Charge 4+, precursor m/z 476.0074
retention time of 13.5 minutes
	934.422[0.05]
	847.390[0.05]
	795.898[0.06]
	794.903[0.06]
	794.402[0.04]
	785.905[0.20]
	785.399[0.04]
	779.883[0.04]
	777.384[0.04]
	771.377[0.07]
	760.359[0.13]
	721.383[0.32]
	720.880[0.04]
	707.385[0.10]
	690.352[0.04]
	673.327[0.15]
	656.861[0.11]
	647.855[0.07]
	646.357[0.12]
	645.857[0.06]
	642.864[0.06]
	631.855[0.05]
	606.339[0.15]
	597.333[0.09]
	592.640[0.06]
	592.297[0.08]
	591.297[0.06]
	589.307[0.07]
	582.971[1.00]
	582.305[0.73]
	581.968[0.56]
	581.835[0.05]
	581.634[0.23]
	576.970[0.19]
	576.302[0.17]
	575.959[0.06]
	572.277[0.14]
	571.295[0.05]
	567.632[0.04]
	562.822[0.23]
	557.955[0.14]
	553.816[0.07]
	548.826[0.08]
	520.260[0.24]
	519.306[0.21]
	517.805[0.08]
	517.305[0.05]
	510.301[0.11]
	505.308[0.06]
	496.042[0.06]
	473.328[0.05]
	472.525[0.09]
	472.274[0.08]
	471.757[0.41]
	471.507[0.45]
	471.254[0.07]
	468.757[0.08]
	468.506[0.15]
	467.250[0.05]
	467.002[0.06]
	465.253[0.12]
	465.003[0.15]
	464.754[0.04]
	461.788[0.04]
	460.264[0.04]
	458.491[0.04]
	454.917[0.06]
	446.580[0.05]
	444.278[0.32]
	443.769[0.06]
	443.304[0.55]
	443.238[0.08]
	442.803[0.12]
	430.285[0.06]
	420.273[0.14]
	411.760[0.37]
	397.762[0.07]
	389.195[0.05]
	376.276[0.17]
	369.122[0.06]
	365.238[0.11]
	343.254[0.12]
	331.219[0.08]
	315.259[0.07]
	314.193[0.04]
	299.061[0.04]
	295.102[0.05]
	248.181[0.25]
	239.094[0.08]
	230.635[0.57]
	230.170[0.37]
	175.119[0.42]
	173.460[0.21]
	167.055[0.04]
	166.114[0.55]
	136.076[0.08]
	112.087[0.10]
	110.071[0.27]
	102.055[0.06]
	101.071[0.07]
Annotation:
  175.12 y1 +R
  331.22 y2 +R
  166.11 y2^2+
  460.26 y3 +E
  230.64 y3^2+
  589.31 y4 +E
  847.39 y6 +EE
  779.88 y11^2+
  520.26 y11^3+
  343.25 b1 +[TMT6plex]-L
  656.86 b8^2+
  721.38 b9^2+ +E
  785.91 b10^2+ +E
  576.30 b11^3+ +R
  314.19 y2-17
  443.24 y3-17
  571.30 y4-18
  572.28 y4-17
  771.38 y11-17^2+
  519.31 b6-17^2+
  647.86 b8-18^2+
  777.38 b10-17^2+
  315.26 a1
  471.51 parent-18^4+
  471.76 parent-17^4+
  101.07 immonium Q
  102.06 immonium E
  112.09 immonium R-17
  230.17 whole tag
Best hit: [TMT6plex]-LRWLQQEEEERR (prob. 80%)
Observed mass: 1900.000 Da

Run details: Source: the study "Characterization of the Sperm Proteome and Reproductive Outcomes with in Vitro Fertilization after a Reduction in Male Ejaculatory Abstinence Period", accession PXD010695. The specimen is from Homo sapiens. Sample details: material: sperm from semen; clinical group: normal. Peptides were generated by digestion with trypsin. Spectra were recorded on Orbitrap Fusion using HCD fragmentation.